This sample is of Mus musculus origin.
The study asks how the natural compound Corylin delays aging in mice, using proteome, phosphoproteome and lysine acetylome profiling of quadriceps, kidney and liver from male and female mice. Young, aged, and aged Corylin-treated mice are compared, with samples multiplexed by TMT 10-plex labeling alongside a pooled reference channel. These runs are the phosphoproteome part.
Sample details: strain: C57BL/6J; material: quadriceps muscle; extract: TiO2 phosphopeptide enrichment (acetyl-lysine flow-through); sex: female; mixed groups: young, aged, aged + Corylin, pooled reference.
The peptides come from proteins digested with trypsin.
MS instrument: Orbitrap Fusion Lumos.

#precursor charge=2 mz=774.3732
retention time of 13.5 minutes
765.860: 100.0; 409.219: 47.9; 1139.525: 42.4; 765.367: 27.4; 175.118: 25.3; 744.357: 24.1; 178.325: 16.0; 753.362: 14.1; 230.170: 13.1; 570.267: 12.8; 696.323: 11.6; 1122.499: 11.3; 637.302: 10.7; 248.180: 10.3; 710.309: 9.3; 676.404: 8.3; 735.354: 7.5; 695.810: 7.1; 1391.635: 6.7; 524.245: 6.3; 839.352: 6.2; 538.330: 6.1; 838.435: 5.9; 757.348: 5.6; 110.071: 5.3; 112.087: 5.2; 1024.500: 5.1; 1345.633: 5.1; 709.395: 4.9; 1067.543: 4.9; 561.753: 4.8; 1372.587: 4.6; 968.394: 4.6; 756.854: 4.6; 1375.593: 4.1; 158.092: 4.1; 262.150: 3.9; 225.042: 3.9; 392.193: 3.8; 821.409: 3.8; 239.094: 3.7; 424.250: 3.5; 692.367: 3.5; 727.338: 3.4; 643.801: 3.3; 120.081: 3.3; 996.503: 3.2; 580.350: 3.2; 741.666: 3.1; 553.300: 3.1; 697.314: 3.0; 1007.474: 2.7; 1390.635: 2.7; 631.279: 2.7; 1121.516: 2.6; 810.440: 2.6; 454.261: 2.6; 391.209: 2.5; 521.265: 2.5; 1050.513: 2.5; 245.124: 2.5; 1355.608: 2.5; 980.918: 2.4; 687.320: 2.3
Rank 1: (tmt)-GHREEGEDFSR (secure, 99%)
Modified residues: a TMT 6/10/11-plex tag on the N-terminus
Chemical formula: C61[13C]4H99N20[15N]O23
Theoretical neutral mass: 1546.7327 Da
Precursor error: -0.6 ppm
Explained intensity: 68%
Bonds covered: 9 of 10
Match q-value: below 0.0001
Protein: Histidine rich calcium binding protein (Hrc, G5E8J6)
Neutral mass: 1546.732 Da
Peak identities: {"765.860": "precursor-NH3^2", "409.219": "y3", "1139.525": "b8", "765.367": "precursor-H2O^2", "175.118": "y1", "230.170": "tag ion", "570.267": "b8^2", "1122.499": "b8-NH3", "710.309": "y6", "524.245": "y4", "839.352": "y7", "838.435": "b5", "110.071": "H immonium", "112.087": "R-NH3 immonium", "1024.500": "b7", "709.395": "b4", "561.753": "b8-NH3^2", "968.394": "y8", "158.092": "y1-NH3", "262.150": "y2", "392.193": "y3-NH3", "821.409": "b5-NH3", "424.250": "b2", "692.367": "b4-NH3", "643.801": "b9^2", "120.081": "F immonium", "996.503": "a7", "580.350": "b3", "1007.474": "b7-NH3", "631.279": "y10^2", "1121.516": "b8-H2O", "810.440": "a5", "391.209": "y3-H2O", "245.124": "y2-NH3", "1355.608": "b10-H2O", "687.320": "b10^2"}